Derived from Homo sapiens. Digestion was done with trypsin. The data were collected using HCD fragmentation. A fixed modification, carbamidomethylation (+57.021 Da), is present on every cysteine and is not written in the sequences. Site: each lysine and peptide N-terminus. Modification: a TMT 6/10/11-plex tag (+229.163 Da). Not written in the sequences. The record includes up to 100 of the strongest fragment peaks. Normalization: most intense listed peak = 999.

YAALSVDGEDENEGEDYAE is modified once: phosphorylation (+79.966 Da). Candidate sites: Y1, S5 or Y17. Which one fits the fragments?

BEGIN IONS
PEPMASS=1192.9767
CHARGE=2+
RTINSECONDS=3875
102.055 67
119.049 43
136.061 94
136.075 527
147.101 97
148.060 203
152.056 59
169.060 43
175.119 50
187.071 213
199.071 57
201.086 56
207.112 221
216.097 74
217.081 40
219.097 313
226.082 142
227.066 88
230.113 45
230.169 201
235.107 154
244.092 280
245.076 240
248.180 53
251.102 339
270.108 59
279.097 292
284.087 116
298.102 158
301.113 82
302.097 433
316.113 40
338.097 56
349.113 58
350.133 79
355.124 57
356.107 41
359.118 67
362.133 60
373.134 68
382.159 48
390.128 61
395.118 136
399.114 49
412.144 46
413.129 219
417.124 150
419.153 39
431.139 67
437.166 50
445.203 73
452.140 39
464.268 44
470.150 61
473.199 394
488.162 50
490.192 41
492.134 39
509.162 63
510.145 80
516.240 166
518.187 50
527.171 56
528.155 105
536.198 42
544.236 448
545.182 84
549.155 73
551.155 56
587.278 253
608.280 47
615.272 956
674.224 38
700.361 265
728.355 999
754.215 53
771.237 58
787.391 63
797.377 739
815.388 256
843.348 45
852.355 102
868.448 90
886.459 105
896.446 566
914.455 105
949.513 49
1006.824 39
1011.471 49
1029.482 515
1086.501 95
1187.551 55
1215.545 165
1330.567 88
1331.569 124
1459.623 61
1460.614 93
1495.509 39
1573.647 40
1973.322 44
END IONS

The site turns out to be Y1: Y[+79.9663]AALSVDGEDENEGEDYAE. Looking at b2 at 544.236, b3 at 615.272 and b4 at 728.355, the match is with Y1, not with S5. Evidence: b3 at 615.272, b4 at 728.355 and b7 at 1029.482. Fits Y1. Does not fit Y17.

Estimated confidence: high, 99%
Matched peaks: 102.055 is imm E, 136.075 is imm Y, 148.060 is y1, 169.060 is internal-GE-H2O, 187.071 is internal-GE, 201.086 is y2-H2O, 207.112 is internal-YA-CO, 216.097 is internal-EN-CO, 217.081 is internal-ED-CO, 219.097 is y2, 226.082 is internal-EN-H2O, 227.066 is internal-ED-H2O, 230.169 is intact tag, 235.107 is internal-YA, 244.092 is internal-EN, 245.076 is internal-ED, 251.102 is internal-DY-CO, 279.097 is internal-DY, 284.087 is internal-DGE-H2O, 298.102 is internal-EGE-H2O, 301.113 is internal-NEG, 302.097 is internal-DGE, 316.113 is internal-EGE, 350.133 is internal-DYA, 355.124 is internal-ENE-H2O, 359.118 is internal-DEN, 373.134 is internal-ENE, 382.159 is y3, 417.124 is internal-DGED, 431.139 is internal-GEDE, 445.203 is a1, 473.199 is b1, 488.162 is internal-EDEN, 516.240 is a2, 544.236 is b2, 587.278 is a3, 615.272 is b3, 700.361 is a4, 728.355 is b4, 787.391 is a5, 797.377 is b5-H2O, 815.388 is b5, 886.459 is a6, 896.446 is b6-H2O, 914.455 is b6, 1011.471 is b7-H2O, 1029.482 is b7, 1086.501 is b8, 1187.551 is a9, 1215.545 is b9, 1330.567 is b10, 1331.569 is b10 isotope, 1459.623 is b11, 1460.614 is b11 isotope, 1573.647 is b12